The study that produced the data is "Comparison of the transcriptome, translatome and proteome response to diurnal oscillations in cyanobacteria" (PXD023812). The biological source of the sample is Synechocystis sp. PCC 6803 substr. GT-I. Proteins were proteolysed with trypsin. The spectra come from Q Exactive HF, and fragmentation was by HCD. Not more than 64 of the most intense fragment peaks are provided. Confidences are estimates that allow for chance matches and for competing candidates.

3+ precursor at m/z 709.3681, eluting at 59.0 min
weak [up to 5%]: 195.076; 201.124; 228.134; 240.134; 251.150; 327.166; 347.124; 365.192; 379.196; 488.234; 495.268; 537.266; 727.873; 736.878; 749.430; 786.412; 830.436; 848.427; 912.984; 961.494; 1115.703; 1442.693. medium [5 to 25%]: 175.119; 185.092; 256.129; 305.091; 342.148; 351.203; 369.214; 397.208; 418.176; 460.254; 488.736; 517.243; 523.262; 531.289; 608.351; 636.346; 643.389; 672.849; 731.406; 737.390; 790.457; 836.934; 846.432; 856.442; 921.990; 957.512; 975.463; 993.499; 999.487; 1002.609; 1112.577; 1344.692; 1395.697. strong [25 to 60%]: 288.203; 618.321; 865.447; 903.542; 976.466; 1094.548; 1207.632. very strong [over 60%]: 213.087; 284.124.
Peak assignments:
284.124,b3
213.087,b2
288.203,y2
865.447,y16²⁺
1094.548,y10
976.466,y9-NH3
618.321,y6
1207.632,y11
256.129,a3
731.406,y7
921.990,y17²⁺
993.499,y9
846.432,y8
1344.692,y12
185.092,a2
856.442,y16-H2O²⁺
672.849,y12²⁺
531.289,y5
369.214,a4
397.208,b4
460.254,y4
488.736,y9-NH3²⁺
175.119,y1
957.512,y18²⁺
836.934,y15²⁺
1395.697,b13
727.873,y13-H2O²⁺
201.124,TV internal
736.878,y13²⁺
195.076,b2-H2O
379.196,b4-H2O
537.266,b6-H2O
228.134,VQ internal
251.150,HL internal
786.412,y14²⁺
912.984,y17-H2O²⁺
365.192,VQH internal
Potential peptides: {"[+26.0157]-EGAIGTVQHLTFDLSAGDLR": 0.90}
Mods: an acetaldehyde adduct on the N-terminus; Monoisotopic mass: 2125.0804 Da; Error: +1.0 ppm; Explained intensity: 76%; Backbone bonds with an ion: 17 of 19; Protein: Ferredoxin--NADP reductase (petH, Q55318); Location: 149-168; Stretches of unproven order: E1-G2, G17-D18